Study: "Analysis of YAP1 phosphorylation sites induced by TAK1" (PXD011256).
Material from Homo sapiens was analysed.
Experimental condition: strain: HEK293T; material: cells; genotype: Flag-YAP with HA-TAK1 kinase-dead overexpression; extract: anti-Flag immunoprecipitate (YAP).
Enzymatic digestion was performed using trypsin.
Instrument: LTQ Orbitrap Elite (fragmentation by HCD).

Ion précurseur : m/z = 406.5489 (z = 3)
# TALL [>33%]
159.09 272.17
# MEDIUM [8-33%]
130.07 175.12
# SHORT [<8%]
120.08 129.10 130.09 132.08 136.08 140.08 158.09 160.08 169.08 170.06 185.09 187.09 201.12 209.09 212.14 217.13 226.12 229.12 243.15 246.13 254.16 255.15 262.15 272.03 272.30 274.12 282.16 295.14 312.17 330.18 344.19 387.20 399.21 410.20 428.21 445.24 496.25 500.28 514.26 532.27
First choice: NKTTSWLDPR (prob. 99%)
PTMs: none
Elemental formula: C53H84N16O17
Calculated mass: 1216.6200 Da
Precursor mass error: +4.0 ppm
Intensity explained: 75%
Protein: Transcriptional coactivator YAP1 (YAP1, P46937)
Residues: 253-262
Organism: Homo sapiens
Residues whose order the peaks leave open: N1-K2
Assigned peaks: 175.12 -> y1+; 272.17 -> y2+; 387.20 -> y3+; 500.28 -> y4+; 243.15 -> b2+; 344.19 -> b3+; 445.24 -> b4+; 532.27 -> b5+; 158.09 -> y1-NH3+; 254.16 -> y2-H2O+; 255.15 -> y2-NH3+; 226.12 -> b2-NH3+; 428.21 -> b4-NH3+; 201.12 -> int. LD-CO; 229.12 -> int. LD; 246.13 -> int. SW-CO; 274.12 -> int. SW; 159.09 -> immonium W